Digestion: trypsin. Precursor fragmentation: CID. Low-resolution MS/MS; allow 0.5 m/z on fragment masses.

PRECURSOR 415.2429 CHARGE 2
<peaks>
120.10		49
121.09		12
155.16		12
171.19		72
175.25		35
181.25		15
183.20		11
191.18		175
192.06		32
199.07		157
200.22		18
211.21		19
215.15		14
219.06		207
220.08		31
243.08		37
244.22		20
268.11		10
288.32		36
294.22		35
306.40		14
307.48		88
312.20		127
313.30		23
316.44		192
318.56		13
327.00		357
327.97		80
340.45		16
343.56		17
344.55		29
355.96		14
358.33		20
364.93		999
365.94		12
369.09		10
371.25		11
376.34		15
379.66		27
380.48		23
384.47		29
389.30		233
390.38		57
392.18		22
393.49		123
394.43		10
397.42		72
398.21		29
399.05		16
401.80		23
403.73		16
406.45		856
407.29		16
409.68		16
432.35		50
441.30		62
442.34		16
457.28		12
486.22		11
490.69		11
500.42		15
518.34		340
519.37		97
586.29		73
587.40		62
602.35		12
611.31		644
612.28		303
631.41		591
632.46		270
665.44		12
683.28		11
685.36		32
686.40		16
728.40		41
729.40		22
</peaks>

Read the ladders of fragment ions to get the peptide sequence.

For the precursor at m/z 415.2429 in charge state 2+, the neutral mass is 828.471 Da.

y series (read from the C-terminus; start 19.018, water plus a proton):
y1 175.25: +156.23 = R
y2 288.32: +113.07 = L/I
y3 389.30: +100.98 = T
y4 518.34: +129.04 = E
y5 631.41: +113.07 = L/I
y6 728.40: +96.99 = P
Step from the last y ion to MH+: 101.08 = T

From a start of one proton (1.007), the b ions read from the N-terminal end:
b2 199.07: +198.06 = a gap that fits P + T, or V + V (order open)
b3 312.20: +113.13 = L/I
b4 441.30: +129.10 = E
From: last b ion; to: whole peptide (MH+ - H2O); difference: 370.17 = an unresolved gap

Assigned peptide TPLETLR, theoretical mass 828.471 Da. Note that the steps do not separate L from I.

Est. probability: 99%
Fragment ions:
- 171.19: a2
- 175.25: y1
- 199.07: b2
- 288.32: y2
- 294.22: b3-H2O
- 307.48: y5-H2O++
- 312.20: b3
- 316.44: y5++
- 364.93: y6++
- 389.30: y3
- 390.38: y3 isotope
- 406.45: prec-H2O++
- 441.30: b4
- 442.34: b4 isotope
- 518.34: y4
- 519.37: y4 isotope
- 631.41: y5
- 632.46: y5 isotope
- 728.40: y6
- 729.40: y6 isotope